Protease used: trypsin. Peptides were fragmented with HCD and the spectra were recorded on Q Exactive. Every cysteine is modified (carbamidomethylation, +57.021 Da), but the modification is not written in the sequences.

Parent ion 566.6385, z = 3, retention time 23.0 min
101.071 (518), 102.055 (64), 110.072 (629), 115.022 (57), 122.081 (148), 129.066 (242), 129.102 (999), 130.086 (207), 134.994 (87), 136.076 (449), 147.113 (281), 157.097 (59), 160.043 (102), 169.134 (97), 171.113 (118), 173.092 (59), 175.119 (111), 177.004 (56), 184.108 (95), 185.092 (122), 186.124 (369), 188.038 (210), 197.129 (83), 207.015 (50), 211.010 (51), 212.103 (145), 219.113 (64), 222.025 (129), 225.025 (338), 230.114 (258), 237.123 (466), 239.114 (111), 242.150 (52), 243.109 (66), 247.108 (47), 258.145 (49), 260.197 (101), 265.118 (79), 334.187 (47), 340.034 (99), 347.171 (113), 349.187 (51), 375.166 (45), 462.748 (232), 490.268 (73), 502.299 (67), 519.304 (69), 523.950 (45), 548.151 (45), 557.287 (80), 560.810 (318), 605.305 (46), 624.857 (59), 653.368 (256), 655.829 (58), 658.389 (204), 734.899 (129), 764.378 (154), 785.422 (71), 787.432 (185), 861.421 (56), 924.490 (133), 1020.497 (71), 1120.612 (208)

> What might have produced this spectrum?
* GATYGKPVHEGVNQLK (prob. 0.99)

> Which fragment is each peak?
y(1)	147.113
y(2)	260.197
y(4)	502.299
y(6)	658.389
y(7)	787.432
y(8)	924.490
y(8)++	462.748
y(10)	1120.612
y(10)++	560.810
y(11)++	624.857
y(12)++	653.368
y(13)++	734.899
y(13)+++	490.268
y(14)++	785.422
y(14)+++	523.950
b(2)	129.066
b(3)	230.114
b(13)++	655.829
y(1)-H2O	129.102
y(1)-NH3	130.086
b(3)-H2O	212.103
b(4)-H2O	375.166
a(2)	101.071
int(GV)	157.097
int(PV-CO)	169.134
int(AT)	173.092
int(GK)	186.124
int(PV)	197.129
int(TY-CO)	237.123
int(QL)	242.150
int(NQ)	243.109
int(TY-H2O)	247.108
int(TY)	265.118
int(PVH)	334.187
int(YGK)	349.187
immonium E	102.055
immonium H	110.072
immonium Y	136.076